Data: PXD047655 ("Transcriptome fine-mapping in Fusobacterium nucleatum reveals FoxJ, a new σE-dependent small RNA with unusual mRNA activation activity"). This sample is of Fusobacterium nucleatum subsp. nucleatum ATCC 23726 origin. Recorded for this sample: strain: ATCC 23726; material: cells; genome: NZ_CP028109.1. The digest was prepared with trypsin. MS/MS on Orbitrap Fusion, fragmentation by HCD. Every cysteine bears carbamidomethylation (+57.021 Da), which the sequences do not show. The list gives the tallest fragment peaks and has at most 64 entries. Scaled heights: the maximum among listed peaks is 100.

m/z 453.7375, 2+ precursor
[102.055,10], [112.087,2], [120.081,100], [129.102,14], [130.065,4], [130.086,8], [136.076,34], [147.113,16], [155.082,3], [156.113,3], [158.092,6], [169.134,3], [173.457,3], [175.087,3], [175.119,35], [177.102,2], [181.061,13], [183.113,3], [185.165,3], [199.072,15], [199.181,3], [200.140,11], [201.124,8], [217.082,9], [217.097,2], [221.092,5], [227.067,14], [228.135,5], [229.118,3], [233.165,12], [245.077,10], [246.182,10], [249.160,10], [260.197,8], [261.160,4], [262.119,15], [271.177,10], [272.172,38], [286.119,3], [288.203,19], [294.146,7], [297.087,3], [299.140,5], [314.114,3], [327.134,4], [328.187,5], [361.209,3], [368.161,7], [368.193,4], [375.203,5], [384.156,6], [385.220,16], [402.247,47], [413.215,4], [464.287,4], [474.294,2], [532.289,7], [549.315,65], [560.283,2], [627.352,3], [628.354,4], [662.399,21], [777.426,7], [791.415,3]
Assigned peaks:
mz,ion
102.055,a1
112.087,immonium R-NH3
120.081,immonium F
158.092,y1-NH3
175.119,y1
200.140,NI-CO internal
201.124,DL-CO internal
217.082,a2
227.067,b2-H2O
228.135,NI internal
229.118,DL internal
233.165,LF-CO internal
245.077,b2
261.160,LF internal
262.119,FN internal
271.177,y2-NH3
288.203,y2
375.203,LFN internal
385.220,y3-NH3
402.247,y3
532.289,y4-NH3
549.315,y4
662.399,y5
777.426,y6
Match: EDLFNIR (prob. 99%)
Molecular formula: C40H63N11O13
Monoisotopic mass: 905.4607 Da
Mass error: -0.3 ppm
Cleavages seen: 6 of 6
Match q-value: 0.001
Organism: Fusobacterium nucleatum
Measured neutral mass: 905.460 Da
Order not shown by the fragments: none